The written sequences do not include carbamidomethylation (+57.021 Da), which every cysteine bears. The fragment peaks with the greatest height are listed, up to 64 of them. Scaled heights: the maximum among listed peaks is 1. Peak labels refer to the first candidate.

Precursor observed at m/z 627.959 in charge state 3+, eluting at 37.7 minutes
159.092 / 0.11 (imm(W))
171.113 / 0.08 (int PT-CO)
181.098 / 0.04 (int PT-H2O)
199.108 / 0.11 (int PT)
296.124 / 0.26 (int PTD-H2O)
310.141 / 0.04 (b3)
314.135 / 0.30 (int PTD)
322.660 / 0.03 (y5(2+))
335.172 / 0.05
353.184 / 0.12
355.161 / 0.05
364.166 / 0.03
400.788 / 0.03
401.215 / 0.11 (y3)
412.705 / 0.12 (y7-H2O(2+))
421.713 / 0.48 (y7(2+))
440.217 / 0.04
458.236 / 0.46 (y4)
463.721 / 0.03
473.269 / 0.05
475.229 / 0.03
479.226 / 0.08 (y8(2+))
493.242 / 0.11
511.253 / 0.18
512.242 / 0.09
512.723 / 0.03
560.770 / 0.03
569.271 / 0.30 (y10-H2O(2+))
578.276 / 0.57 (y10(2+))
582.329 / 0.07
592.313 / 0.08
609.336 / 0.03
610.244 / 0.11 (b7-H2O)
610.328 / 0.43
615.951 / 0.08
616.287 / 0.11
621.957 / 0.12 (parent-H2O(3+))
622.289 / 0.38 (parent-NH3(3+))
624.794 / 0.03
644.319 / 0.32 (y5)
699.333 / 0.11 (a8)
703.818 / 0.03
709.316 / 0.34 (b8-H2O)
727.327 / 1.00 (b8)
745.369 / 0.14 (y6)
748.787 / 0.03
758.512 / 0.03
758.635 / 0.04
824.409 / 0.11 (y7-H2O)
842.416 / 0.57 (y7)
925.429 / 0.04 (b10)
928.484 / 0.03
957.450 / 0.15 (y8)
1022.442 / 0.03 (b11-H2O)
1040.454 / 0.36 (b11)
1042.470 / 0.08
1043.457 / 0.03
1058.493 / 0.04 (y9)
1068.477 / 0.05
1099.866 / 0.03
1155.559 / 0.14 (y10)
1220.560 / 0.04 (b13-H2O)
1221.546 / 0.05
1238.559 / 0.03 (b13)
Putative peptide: PPDSGSSVPTDPTWGPER (secure)
Mods: none
Calculated mass: 1880.8541 Da
Species: Homo sapiens
Order taken from the database: P1-D3, S4-V8, P16-R18

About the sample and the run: The origin of the sample is Homo sapiens. Peptide fragmentation: HCD.